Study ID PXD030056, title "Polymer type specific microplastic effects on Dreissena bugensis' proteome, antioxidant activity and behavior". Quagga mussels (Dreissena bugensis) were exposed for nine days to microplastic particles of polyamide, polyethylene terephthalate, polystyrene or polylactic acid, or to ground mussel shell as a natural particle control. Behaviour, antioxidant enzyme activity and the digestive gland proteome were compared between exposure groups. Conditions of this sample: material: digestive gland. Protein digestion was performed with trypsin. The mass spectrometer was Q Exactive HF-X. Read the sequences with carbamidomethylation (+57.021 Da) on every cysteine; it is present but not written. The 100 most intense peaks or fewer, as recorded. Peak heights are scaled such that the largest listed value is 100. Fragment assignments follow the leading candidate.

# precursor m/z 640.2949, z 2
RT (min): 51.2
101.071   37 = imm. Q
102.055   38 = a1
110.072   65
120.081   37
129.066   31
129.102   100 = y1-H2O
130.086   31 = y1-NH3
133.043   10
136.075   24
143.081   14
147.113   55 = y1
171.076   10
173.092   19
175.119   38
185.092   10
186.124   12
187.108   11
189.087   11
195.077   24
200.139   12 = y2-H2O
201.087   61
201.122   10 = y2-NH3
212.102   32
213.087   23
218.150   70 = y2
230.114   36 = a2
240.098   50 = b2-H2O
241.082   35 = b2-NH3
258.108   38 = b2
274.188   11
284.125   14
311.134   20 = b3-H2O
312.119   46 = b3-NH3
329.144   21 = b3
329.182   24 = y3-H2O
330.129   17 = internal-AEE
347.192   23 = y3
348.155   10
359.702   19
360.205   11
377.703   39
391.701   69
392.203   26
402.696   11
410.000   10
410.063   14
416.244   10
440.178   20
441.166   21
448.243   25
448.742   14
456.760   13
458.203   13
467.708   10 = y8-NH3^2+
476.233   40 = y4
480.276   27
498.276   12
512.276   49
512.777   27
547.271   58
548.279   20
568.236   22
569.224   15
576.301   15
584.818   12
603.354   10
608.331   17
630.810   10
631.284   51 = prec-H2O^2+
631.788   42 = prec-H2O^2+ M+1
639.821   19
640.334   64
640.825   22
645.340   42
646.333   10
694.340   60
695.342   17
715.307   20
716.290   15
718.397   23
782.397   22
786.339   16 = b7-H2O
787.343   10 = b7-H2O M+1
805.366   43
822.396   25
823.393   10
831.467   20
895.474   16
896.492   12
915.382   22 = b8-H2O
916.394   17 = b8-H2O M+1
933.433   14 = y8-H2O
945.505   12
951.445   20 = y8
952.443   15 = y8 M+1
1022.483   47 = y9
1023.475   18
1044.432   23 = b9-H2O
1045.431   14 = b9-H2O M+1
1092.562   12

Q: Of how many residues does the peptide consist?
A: A total of 11 residues.

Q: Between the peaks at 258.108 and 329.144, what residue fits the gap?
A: The spacing of 71.036 matches alanine (A), whose residue mass is 71.037.

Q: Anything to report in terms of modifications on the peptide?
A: Yes, namely oxidation on M5.

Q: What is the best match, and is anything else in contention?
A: EQAKM(ox)AEEEAK
Chance of being right: 95%